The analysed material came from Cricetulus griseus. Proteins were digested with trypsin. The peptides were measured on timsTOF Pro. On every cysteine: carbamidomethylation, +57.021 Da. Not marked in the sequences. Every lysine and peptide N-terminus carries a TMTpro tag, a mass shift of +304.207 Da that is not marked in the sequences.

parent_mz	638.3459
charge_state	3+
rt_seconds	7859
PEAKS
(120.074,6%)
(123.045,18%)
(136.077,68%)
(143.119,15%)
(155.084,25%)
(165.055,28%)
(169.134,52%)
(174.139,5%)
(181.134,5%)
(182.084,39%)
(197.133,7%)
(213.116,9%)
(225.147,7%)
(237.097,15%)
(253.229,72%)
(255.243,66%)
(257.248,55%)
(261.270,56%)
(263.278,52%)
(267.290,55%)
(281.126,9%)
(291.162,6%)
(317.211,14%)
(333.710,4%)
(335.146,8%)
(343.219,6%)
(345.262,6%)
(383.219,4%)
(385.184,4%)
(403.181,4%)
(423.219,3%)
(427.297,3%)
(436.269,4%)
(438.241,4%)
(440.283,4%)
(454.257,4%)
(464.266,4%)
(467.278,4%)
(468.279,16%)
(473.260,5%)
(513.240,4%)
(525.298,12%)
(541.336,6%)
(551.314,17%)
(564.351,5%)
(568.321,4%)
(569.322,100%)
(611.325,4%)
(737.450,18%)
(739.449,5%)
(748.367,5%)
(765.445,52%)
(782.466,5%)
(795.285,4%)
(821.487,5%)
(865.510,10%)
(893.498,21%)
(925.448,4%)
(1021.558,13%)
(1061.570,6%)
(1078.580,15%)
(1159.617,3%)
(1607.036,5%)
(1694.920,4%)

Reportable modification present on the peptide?
No, nothing to report.

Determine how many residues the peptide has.
Peptide length = 15 residues.

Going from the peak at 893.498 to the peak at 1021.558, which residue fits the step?
A residue mass of 128.059, that of glutamine (Q), matches the observed gap of 128.060.

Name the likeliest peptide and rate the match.
YTPVQQGPVGISVTY
Conf.: 0.99
Other possibilities: nothing close

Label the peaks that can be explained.
136.077 (immonium Y) | 182.084 (y1) | 440.283 (a1) | 468.279 (b1) | 541.336 (a2) | 551.314 (b2-H2O) | 569.322 (b2) | 737.450 (a4) | 765.445 (b4) | 865.510 (a5) | 893.498 (b5) | 1021.558 (b6) | 1061.570 (b7-NH3) | 1078.580 (b7)

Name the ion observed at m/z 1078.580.
m/z 1078.580 is due to b7, that is, the first 7 residues (YTPVQQG), charge 1+.

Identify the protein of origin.
Filamin, alpha (Flna, A0A8C2LZW1), residues 937 to 951 (shared; other genes: 2).

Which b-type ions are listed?
b1, b2, b4, b5, b6 and b7.

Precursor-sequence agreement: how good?
Calculation gives m/z 638.3495, hence an error of -5.6 ppm.